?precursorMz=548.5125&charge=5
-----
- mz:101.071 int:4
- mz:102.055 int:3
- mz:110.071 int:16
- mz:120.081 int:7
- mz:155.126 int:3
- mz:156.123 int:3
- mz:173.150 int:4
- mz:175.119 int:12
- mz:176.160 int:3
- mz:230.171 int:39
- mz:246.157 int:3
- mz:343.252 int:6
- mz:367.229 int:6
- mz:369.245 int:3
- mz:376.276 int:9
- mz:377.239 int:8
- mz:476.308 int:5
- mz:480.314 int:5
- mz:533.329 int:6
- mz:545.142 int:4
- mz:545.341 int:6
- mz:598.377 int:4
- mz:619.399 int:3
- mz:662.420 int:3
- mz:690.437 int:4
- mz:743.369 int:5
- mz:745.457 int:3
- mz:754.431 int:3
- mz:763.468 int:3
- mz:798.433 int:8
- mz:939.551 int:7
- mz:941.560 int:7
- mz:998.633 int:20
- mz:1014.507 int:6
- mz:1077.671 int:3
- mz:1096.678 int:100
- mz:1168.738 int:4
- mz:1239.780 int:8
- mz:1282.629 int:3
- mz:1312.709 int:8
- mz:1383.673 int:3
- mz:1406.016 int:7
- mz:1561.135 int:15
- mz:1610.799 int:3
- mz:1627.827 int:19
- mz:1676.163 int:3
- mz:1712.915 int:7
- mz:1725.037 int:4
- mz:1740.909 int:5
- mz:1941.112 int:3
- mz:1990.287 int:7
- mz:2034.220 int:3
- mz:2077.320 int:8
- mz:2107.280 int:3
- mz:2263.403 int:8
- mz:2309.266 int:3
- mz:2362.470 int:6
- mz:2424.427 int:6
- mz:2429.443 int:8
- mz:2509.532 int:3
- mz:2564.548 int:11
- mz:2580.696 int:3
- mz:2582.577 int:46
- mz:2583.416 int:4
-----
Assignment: (tmt)-RPAEDTDRETVAGIPNK(tmt)VGVR
Reliability: 0.90
Modified residues: a TMT 6/10/11-plex tag on the N-terminus and a TMT 6/10/11-plex tag on K17
Chemical formula: C111[13C]8H202N34[15N]2O37
Calculated mass: 2737.5241 Da
Error: +0.7 ppm
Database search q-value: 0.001
Taxon: Homo sapiens
Precursor neutral mass: 2737.526 Da
Order taken from the database: R1-D5, T6-D7, R8-V11, P15-K17, V18-V20
Peak annotations:
-----
- mz:101.071 int:4 [unknown]
- mz:102.055 int:3 [immonium E]
- mz:110.071 int:16 [unknown]
- mz:120.081 int:7 [unknown]
- mz:155.126 int:3 [unknown]
- mz:156.123 int:3 [unknown]
- mz:173.150 int:4 [unknown]
- mz:175.119 int:12 [y1]
- mz:176.160 int:3 [unknown]
- mz:230.171 int:39 [tag ion]
- mz:246.157 int:3 [unknown]
- mz:343.252 int:6 [unknown]
- mz:367.229 int:6 [unknown]
- mz:369.245 int:3 [unknown]
- mz:376.276 int:9 [unknown]
- mz:377.239 int:8 [unknown]
- mz:476.308 int:5 [unknown]
- mz:480.314 int:5 [unknown]
- mz:533.329 int:6 [unknown]
- mz:545.142 int:4 [unknown]
- mz:545.341 int:6 [unknown]
- mz:598.377 int:4 [unknown]
- mz:619.399 int:3 [unknown]
- mz:662.420 int:3 [unknown]
- mz:690.437 int:4 [unknown]
- mz:743.369 int:5 [unknown]
- mz:745.457 int:3 [unknown]
- mz:754.431 int:3 [unknown]
- mz:763.468 int:3 [unknown]
- mz:798.433 int:8 [b5]
- mz:939.551 int:7 [unknown]
- mz:941.560 int:7 [unknown]
- mz:998.633 int:20 [y7]
- mz:1014.507 int:6 [b7]
- mz:1077.671 int:3 [unknown]
- mz:1096.678 int:100 [unknown]
- mz:1168.738 int:4 [y9]
- mz:1239.780 int:8 [y10]
- mz:1282.629 int:3 [b9-NH3]
- mz:1312.709 int:8 [unknown]
- mz:1383.673 int:3 [b10-NH3]
- mz:1406.016 int:7 [unknown]
- mz:1561.135 int:15 [unknown]
- mz:1610.799 int:3 [b13-NH3]
- mz:1627.827 int:19 [b13]
- mz:1676.163 int:3 [unknown]
- mz:1712.915 int:7 [a14]
- mz:1725.037 int:4 [y14]
- mz:1740.909 int:5 [b14]
- mz:1941.112 int:3 [y16]
- mz:1990.287 int:7 [unknown]
- mz:2034.220 int:3 [unknown]
- mz:2077.320 int:8 [unknown]
- mz:2107.280 int:3 [unknown]
- mz:2263.403 int:8 [unknown]
- mz:2309.266 int:3 [b17]
- mz:2362.470 int:6 [unknown]
- mz:2424.427 int:6 [unknown]
- mz:2429.443 int:8 [unknown]
- mz:2509.532 int:3 [unknown]
- mz:2564.548 int:11 [unknown]
- mz:2580.696 int:3 [unknown]
- mz:2582.577 int:46 [unknown]
- mz:2583.416 int:4 [unknown]
-----

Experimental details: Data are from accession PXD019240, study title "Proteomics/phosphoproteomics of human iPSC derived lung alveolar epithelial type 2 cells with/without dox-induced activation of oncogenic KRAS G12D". Sampled organism(s): Homo sapiens. Sample conditions: strain: iPSC line with NKX2-1 GFP and SFTPC tdTomato reporters; material: iPSC-derived alveolar epithelial type 2 cells; genotype: doxycycline-inducible KRAS G12D in AAVS1; extract: whole proteome; tmt mix: doxycycline vs vehicle. Digestion of the proteins employed trypsin. Instrument | Q Exactive HF-X. Fragment m/z values are singly charged equivalents where a charge could be assigned, and as recorded otherwise.